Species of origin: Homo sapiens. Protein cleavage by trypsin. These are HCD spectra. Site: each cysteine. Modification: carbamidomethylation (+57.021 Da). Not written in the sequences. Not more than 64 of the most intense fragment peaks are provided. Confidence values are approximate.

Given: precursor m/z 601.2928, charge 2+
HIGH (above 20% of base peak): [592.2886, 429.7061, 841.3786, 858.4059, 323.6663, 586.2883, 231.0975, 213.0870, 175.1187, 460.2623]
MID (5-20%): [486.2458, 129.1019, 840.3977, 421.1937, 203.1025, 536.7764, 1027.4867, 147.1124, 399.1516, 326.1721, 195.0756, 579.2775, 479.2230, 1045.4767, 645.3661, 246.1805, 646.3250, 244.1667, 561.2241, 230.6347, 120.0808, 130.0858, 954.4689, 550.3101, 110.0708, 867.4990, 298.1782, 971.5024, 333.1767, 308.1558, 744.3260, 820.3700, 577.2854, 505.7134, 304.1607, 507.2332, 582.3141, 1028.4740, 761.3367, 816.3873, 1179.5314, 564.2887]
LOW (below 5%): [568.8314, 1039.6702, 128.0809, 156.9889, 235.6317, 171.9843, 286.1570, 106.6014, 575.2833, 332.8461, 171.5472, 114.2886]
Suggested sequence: [+42.0106]-STLPDADRER [99%]
Mods: acetylation on the N-terminus
Molecular formula: C48H80N16O20
Precursor error: -2.0 ppm
Protein match: Alpha-actinin-4 (ACTN4, O43707)
Residues the ladder does not order: P4-D5
Peak labels:
592.2886,prec-H2O^2
429.7061,y7^2
841.3786,y7-NH3
858.4059,y7
323.6663,y5^2
231.0975,b2
213.0870,b2-H2O
175.1187,y1
460.2623,y3
486.2458,y8^2
840.3977,y7-H2O
421.1937,y7-NH3^2
203.1025,a2
536.7764,y9^2
399.1516,internal-PDAD
326.1721,b3-H2O
646.3250,y5
954.4689,y8-NH3
744.3260,y6-NH3
304.1607,y2
575.2833,y4